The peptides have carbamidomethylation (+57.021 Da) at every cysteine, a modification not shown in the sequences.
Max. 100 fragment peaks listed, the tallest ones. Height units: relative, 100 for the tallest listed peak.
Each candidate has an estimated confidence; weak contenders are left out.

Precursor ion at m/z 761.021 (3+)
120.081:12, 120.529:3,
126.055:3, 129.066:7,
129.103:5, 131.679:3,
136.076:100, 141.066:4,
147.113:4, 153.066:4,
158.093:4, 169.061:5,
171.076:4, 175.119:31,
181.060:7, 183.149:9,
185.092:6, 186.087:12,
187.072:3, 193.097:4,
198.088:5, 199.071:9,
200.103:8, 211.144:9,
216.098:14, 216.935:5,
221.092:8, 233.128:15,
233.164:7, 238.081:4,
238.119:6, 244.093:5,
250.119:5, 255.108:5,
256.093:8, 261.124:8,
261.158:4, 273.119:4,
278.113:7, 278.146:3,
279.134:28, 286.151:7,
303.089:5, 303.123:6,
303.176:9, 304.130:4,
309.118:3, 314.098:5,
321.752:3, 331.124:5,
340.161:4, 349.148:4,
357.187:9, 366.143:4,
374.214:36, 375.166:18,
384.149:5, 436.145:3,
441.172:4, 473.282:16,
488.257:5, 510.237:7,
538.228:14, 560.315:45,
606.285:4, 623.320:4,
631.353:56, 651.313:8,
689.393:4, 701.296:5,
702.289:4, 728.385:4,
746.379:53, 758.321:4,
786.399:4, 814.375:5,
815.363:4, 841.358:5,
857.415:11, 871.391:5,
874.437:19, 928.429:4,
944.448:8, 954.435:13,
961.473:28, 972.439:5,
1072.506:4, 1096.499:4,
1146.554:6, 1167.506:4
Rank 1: LPYNYYGTYGQSQDASVAQR
Match confidence: confident
Formula: C101H145N27O34
Calculated mass: 2280.0447 Da
Bond coverage: 16 of 19
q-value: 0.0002
Protein: RNA polymerase II degradation factor 1 (KXV57_007049, A0A8H4HSN5)
Precursor neutral mass: 2280.041 Da
Ions assigned:
- immonium Y, 136.076
- y6, 631.353
- y7, 746.379
- y5, 560.315
- b3, 374.214
- y1, 175.119
- y9, 961.473
- y8, 874.437
- int. PYN, 375.166
- y4, 473.282
- int. PY-CO, 233.128
- int. PYNY, 538.228
- int. QS, 216.098
- y17++, 954.435
- int. GQ, 186.087
- y8-NH3, 857.415
- b2, 211.144
- y2, 303.176
- a2, 183.149
- y3-NH3, 357.187
- int. YG, 221.092
- b5, 651.313
- y9-NH3, 944.448
- int. AQ, 200.103
- int. PY, 261.124
- int. YN, 278.113
- y2-NH3, 286.151
- y11, 1146.554
- int. QS-H2O, 198.088
- int. GQS-H2O, 255.108
- b7, 871.391
- b8, 972.439
- int. SQD, 331.124
- int. PYNYY, 701.296
- b6, 814.375
- int. YN-CO, 250.119
- int. QD, 244.093
- b4, 488.257
- y1-NH3, 158.093
- int. YG-CO, 193.097
- int. YGQ, 349.148
- a5, 623.320
- y10-NH3, 1072.506
- int. GQS, 273.119
- int. DA, 187.072

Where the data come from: The analysed material came from Aspergillus fumigatus CEA10. Sample conditions: strain: CEA10; extract: SDS buffer extract. Cleaved with trypsin. Run on Q Exactive HF.